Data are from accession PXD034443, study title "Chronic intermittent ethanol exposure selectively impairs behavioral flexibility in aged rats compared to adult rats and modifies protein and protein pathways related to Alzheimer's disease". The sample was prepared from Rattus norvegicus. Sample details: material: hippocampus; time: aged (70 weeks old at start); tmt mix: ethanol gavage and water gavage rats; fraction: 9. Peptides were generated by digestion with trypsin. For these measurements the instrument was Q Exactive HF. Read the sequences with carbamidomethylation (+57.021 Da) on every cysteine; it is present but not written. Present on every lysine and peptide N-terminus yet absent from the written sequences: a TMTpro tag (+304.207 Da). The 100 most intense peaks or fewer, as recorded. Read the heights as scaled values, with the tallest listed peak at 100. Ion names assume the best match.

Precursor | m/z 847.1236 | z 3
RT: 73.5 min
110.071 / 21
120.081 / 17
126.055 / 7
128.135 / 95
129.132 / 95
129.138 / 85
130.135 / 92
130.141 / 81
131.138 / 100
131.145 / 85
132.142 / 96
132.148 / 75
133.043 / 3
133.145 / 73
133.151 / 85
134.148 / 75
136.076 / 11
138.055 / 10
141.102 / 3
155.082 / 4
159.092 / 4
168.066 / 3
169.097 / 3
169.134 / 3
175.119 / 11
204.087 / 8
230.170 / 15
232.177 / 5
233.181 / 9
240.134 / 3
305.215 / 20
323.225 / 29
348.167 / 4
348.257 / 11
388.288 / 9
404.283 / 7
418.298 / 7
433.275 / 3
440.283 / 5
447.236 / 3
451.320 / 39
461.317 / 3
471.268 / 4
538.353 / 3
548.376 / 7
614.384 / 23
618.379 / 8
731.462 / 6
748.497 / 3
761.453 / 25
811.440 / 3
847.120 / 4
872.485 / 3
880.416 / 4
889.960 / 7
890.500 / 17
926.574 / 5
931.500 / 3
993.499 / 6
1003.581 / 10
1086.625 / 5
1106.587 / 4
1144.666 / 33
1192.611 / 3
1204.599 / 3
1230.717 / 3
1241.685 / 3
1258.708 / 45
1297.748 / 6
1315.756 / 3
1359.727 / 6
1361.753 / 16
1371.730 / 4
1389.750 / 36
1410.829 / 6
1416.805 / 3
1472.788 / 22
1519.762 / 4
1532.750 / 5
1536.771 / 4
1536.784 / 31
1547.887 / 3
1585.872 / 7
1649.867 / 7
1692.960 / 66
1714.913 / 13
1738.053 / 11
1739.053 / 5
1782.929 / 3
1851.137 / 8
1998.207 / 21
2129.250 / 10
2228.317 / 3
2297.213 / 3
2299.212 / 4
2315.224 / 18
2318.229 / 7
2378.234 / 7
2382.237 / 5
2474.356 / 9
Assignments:
ion	m/z
y1 +K	451.320
y2 +Y	614.384
y3 +F	761.453
y4 +E	890.500
y5 +L	1003.581
b1 +R	461.317
b8	1144.666
b9 +N	1258.708
b10 +M	1389.750
b11 +M[Oxidation]	1536.784
b12 +L	1649.867
b13++ +E	889.960
y4-H2O	872.485
y6-CH4SO	1086.625
b9-NH3	1241.685
b10-H2O	1371.730
b11-CH4SO	1472.788
b11-NH3	1519.762
b12-CH4SO	1585.872
b13-CH4SO	1714.913
a9	1230.717
a10	1361.753
precursor+++	847.120
imm F	120.081
imm Y	136.076
cleaved tag	305.215
reporter ion	128.135
reporter ion	129.132
reporter ion	129.138
reporter ion	130.135
reporter ion	130.141
reporter ion	131.138
reporter ion	131.145
reporter ion	132.142
reporter ion	132.148
reporter ion	133.145
reporter ion	133.151
reporter ion	134.148
Peptide: RPLSVATDNMM[Oxidation]LEFYK
Est. probability: 95%
Also possible: RPLSVATDNM[Oxidation]MLEFYK (confidence 5%)
Positional isomers that this scan does not fully resolve.
Chemical formula: C101[13C]14H185N23[15N]4O32S2 | Calculated monoisotopic mass: 2538.3471 Da | Precursor mass error: +0.7 ppm | Backbone bonds with an ion: 9 of 15 | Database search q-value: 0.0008 | Protein match: Rho GTPase-activating protein 44 (Arhgap44, F1LQX4)